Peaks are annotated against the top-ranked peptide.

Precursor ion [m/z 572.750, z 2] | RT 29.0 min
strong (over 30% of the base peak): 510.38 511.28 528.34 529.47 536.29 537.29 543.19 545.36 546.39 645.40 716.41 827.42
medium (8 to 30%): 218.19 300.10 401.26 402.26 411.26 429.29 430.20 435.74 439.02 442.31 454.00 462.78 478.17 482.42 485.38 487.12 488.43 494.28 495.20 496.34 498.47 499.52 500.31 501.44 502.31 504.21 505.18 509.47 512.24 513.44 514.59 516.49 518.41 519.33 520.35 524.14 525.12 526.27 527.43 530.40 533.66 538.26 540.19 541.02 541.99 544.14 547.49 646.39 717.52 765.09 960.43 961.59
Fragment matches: y2 218.19, y4 402.26, y5 645.40, y6 716.41, y8 960.43, y9++ 529.47, b3 300.10, b4 429.29, b5 500.31, b4-H2O 411.26, a4 401.26, y5 iso1 646.39, y6 iso1 717.52, y8 iso1 961.59
Peptide: SPDEAY[Phospho]AIAK 99%
Theoretical neutral mass: 1143.4849 Da
Backbone bonds with an ion: 7 of 9
Observed mass: 1143.485 Da
Residues whose order the peaks leave open: A7-I8, A9-K10

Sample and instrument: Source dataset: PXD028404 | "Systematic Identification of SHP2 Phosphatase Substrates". Sample source (organism): Homo sapiens. Conditions of this sample: strain: HEK293 SHP2 knockout; material: cells; genotype: SHP2 C459S/D425A substrate-trapping mutant; treatment: EGF; extract: global, PT66 phosphotyrosine antibody and PolyMAC enrichment. Proteins were digested with trypsin. Spectra from LTQ Orbitrap Velos, fragmentation method CID. MS2 resolution: low (0.5 m/z tolerance).